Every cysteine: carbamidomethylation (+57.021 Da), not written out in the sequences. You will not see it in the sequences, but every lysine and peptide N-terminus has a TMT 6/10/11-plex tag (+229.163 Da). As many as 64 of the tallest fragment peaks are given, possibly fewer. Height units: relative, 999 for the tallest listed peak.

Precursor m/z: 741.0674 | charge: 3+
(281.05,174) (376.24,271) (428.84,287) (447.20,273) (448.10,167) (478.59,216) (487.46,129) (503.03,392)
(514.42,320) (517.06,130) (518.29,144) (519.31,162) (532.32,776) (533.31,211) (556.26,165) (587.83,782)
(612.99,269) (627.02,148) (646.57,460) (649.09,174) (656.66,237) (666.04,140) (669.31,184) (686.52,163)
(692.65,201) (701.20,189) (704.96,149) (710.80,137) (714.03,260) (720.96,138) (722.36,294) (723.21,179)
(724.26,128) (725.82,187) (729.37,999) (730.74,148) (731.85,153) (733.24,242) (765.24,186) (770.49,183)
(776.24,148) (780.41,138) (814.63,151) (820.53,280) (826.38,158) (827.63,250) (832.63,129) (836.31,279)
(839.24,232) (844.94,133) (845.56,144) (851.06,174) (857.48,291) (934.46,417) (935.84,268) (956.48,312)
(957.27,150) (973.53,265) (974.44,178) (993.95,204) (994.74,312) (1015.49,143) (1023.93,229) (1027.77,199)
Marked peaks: y4-H2O or b8^2 at 514.42, y4 at 532.32, y4 M+1 at 533.31, b3 at 556.26, b9^2 at 587.83, y5 at 646.57, y6 at 733.24, y7 at 820.53, b14^2 at 845.56, b6 at 857.48, y8 at 934.46, b7 at 956.48
Possible peptides:
  NLVSDVVAM(ox)LNSSNPFLR, 99%
Elemental formula: C94[13C]4H162N25[15N]O30S
Calculated monoisotopic mass: 2220.1775 Da
Matched intensity: 29%
Backbone bonds with an ion: 9 of 17
Measured neutral mass: 2220.180 Da
Order not fixed by the main ion series: N1-V3, S4-V6, A8-M9, P15-R18

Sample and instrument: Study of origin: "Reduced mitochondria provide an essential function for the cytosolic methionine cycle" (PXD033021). Material from Paratrimastix pyriformis was analysed. Sample details: material: cells; tmt channels: differential centrifugation subcellular fractions (LOPIT). enzyme=trypsin. Spectra were recorded on Orbitrap Fusion using CID fragmentation. Fragment tolerance: 0.5 m/z.